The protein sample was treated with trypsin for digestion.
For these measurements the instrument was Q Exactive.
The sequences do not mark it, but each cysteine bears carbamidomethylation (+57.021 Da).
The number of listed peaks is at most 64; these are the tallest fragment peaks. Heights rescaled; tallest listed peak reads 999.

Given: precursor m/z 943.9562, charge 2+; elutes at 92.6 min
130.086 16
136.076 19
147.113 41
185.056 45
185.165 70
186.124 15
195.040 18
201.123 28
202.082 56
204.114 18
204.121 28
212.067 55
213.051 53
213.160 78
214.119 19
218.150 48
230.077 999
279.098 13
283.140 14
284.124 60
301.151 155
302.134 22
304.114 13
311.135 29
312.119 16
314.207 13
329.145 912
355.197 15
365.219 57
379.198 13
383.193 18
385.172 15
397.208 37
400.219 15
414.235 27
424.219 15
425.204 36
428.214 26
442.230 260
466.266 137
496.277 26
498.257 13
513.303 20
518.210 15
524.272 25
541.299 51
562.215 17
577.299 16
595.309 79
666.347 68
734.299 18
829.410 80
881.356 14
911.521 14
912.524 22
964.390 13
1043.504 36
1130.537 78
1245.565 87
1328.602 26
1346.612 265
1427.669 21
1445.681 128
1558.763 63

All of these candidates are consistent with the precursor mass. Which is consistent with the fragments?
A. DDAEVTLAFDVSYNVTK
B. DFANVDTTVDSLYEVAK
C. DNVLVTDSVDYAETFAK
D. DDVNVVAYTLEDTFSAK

Option: C; peptide: DNVLVTDSVDYAETFAK. The number of matched b and y ions is 1 for A, 2 for B, 17 for C and 2 for D.

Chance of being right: 99%
Fragment annotation: [(147.113, "y1"), (218.150, "y2"), (365.219, "y3"), (466.266, "y4"), (595.309, "y5"), (666.347, "y6"), (829.410, "y7"), (1043.504, "y9"), (1130.537, "y10"), (1245.565, "y11"), (1346.612, "y12"), (1445.681, "y13"), (1558.763, "y14"), (230.077, "b2"), (329.145, "b3"), (442.230, "b4"), (541.299, "b5"), (130.086, "y1-NH3"), (201.123, "y2-NH3"), (577.299, "y5-H2O"), (1328.602, "y12-H2O"), (1427.669, "y13-H2O"), (212.067, "b2-H2O"), (213.051, "b2-NH3"), (311.135, "b3-H2O"), (312.119, "b3-NH3"), (424.219, "b4-H2O"), (425.204, "b4-NH3"), (524.272, "b5-NH3"), (202.082, "a2"), (301.151, "a3"), (414.235, "a4"), (513.303, "a5"), (185.165, "VL-CO internal"), (186.124, "NV-CO internal"), (213.160, "VL internal"), (214.119, "NV internal"), (279.098, "DY internal"), (284.124, "DSV-H2O internal"), (302.134, "DSV internal"), (304.114, "TDS internal"), (314.207, "LVT internal"), (136.076, "immonium Y")]